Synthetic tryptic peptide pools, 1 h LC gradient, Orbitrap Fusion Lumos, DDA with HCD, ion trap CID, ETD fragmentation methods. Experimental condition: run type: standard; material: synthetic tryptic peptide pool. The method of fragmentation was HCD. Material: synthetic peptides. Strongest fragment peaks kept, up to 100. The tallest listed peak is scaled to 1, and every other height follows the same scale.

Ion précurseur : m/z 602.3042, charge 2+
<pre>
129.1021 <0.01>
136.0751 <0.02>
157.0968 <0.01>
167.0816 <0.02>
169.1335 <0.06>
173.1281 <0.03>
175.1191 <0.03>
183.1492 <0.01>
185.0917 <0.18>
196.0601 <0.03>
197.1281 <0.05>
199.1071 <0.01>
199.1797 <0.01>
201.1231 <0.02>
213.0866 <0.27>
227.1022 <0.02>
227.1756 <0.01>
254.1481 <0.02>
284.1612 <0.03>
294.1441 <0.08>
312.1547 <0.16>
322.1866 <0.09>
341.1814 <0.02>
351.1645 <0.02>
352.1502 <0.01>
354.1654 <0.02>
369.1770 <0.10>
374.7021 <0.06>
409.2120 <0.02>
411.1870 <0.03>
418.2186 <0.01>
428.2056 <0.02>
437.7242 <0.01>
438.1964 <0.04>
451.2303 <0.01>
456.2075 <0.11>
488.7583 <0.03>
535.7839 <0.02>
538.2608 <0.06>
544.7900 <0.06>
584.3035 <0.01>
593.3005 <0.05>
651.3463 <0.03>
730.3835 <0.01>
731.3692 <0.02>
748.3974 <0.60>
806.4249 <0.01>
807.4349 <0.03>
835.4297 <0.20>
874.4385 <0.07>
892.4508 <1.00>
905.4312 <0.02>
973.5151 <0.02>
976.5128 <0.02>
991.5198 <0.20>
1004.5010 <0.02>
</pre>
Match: DPVGSPLSEFR (secure)
Mods: none
Formula: C53H82N14O18
Precursor error: +0.6 ppm
Share of listed intensity explained: 92%
Bond coverage: 10 of 10
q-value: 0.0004
Stretches of unproven order: none
Matched peaks:
ion	m/z
VG-CO internal	129.10
VG internal	157.10
PV-CO internal	169.13
LS-CO internal	173.13
y_1	175.12
a_2	185.09
PV internal	197.13
LS internal	201.12
b_2	213.09
PVG internal	254.15
a_3	284.16
b_3-H2O	294.14
b_3	312.15
y_2	322.19
a_4	341.18
b_4-H2O	351.16
b_4	369.18
y_6++	374.70
y_7-H2O++	409.21
y_7++	418.22
y_8-H2O++	437.72
b_5-H2O	438.20
y_3	451.23
b_5	456.21
y_10-H2O++	535.78
y_4	538.26
y_10++	544.79
precursor-H2O++	593.30
y_5	651.35
y_6-H2O	730.38
y_6-NH3	731.37
y_6	748.40
y_7	835.43
y_8-H2O	874.44
y_8	892.45
y_9-H2O	973.52
y_9	991.52